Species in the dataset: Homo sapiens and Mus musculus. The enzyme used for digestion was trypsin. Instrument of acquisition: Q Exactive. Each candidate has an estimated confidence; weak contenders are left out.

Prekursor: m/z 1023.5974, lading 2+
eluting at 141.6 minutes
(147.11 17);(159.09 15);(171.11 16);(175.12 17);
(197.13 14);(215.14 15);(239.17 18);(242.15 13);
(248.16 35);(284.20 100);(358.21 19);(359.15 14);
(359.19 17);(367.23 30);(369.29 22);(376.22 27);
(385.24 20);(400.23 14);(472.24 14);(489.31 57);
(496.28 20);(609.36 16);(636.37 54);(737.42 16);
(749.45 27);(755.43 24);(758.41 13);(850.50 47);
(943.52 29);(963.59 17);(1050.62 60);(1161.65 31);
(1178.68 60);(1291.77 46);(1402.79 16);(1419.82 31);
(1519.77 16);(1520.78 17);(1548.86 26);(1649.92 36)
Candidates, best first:
  LGLLTEQLQSLTLFLQTK: 99%
Modified residues: none; Formula: C94H160N22O28; Error: +1.5 ppm
Peak assignments:
y(1) 147.11
b(2) 171.11
internal LT-H2O 197.13
internal LT 215.14
internal QL 242.15
y(2) 248.16
b(3) 284.20
y(3)-H2O 358.21
internal TEQ 359.15
y(3)-NH3 359.19
y(3) 376.22
internal GLLT 385.24
internal LTEQ 472.24
y(4) 489.31
b(6)-H2O 609.36
y(5) 636.37
b(7)-H2O 737.42
y(6) 749.45
b(7) 755.43
y(7) 850.50
y(8) 963.59
y(9) 1050.62
y(10)-NH3 1161.65
y(10) 1178.68
y(11) 1291.77
y(12)-NH3 1402.79
y(12) 1419.82
y(13) 1548.86
y(14) 1649.92